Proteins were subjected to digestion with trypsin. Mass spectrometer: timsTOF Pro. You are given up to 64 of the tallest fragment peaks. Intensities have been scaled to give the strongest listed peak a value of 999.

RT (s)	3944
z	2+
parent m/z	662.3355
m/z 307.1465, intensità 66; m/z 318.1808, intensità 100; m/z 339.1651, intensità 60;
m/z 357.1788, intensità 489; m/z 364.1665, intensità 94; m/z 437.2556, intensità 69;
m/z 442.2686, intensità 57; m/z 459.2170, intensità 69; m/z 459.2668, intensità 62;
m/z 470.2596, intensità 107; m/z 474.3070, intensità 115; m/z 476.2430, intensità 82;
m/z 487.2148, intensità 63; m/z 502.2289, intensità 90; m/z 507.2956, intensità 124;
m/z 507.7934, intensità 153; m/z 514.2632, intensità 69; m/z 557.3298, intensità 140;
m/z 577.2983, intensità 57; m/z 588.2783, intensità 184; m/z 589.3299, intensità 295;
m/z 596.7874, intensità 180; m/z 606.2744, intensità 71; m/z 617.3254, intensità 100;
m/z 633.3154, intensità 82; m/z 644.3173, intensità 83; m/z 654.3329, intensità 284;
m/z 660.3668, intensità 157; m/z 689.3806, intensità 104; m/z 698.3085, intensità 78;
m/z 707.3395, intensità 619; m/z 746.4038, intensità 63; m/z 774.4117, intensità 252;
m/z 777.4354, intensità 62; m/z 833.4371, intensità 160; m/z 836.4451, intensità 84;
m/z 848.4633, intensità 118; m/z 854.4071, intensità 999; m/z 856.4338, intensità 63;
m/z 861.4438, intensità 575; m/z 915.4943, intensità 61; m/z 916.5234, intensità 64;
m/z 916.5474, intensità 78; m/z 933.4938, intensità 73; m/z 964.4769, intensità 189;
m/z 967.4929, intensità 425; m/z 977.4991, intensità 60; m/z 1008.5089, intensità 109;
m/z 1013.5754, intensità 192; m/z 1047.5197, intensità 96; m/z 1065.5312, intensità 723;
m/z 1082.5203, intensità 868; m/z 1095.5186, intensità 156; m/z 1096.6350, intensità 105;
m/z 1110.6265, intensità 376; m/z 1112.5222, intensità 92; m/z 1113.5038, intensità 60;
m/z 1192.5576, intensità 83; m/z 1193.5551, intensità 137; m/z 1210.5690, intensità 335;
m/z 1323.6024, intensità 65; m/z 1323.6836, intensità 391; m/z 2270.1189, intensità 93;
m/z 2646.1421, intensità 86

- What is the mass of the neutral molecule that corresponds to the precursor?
  1322.656 Da, which is the difference m/z − 1.00728 multiplied by 2.

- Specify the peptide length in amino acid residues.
  11 residues long.

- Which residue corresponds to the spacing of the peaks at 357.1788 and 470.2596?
  Gap: 113.0808 | Match: leucine or isoleucine (L/I) | Residue mass: 113.0841

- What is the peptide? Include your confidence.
  LQDIFTELGC(cam)K (confidence 0.99)

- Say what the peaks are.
  307.1465 -> y2, 364.1665 -> y3, 707.3395 -> y6, 854.4071 -> y7, 967.4929 -> y8, 1082.5203 -> y9, 1210.5690 -> y10, 357.1788 -> b3, 470.2596 -> b4, 617.3254 -> b5, 588.2783 -> y5-H2O, 1192.5576 -> y10-H2O, 1193.5551 -> y10-NH3, 596.7874 -> y10-H2O++, 339.1651 -> b3-H2O, 442.2686 -> a4